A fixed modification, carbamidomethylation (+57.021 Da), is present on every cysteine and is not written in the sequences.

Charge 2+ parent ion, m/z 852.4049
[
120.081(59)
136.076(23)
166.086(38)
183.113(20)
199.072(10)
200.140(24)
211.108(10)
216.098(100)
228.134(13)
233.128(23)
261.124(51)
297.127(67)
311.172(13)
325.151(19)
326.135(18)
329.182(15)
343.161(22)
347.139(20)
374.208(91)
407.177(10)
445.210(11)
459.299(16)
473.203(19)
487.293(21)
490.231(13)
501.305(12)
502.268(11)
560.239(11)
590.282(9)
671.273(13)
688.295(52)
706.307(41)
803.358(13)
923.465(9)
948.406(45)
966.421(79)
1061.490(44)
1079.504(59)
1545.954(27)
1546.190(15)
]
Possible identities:
1. QVDFSEPYLISQMF (prob. 99%)
PTMs: none | Share of listed intensity explained: 87% | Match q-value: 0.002 | Protein match: ABC transporter, substrate-binding protein, family 3 (TPHV1_150011, A0A0B7GR98) | Protein positions: 115-128 | Cleavage: one end was not made by the enzyme | Residues the ladder does not order: Q1-V2, S5-E6, I10-Q12
Fragment assignments: internal SQ at 216.098 | internal PYL at 374.208 | b8 at 966.421 | y2 at 297.127 | b9 at 1079.504 | Imm-F at 120.081 | b6-H2O at 688.295 | internal PY at 261.124 | b8-H2O at 948.406 | b9-H2O at 1061.490 | b6 at 706.307 | y1 at 166.086 | a2 at 200.140 | internal PY-CO at 233.128 | Imm-Y at 136.076 | b3 at 343.161 | internal PYLI at 487.293 | internal SQM at 347.139 | b4-NH3 at 473.203 | b3-H2O at 325.151 | b3-NH3 at 326.135 | internal ISQ at 329.182 | internal ISQ-H2O at 311.172 | b7 at 803.358 | b4 at 490.231 | b2 at 228.134 | b5-NH3 at 560.239 | y3-H2O at 407.177 | b2-NH3 at 211.108

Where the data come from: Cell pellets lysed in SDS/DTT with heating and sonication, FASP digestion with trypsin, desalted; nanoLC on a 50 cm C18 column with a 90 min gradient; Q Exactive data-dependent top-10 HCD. Experimental condition: organism: Treponema phagedenis; material: cell pellet. The peptides come from proteins digested with trypsin. Source instrument: Q Exactive.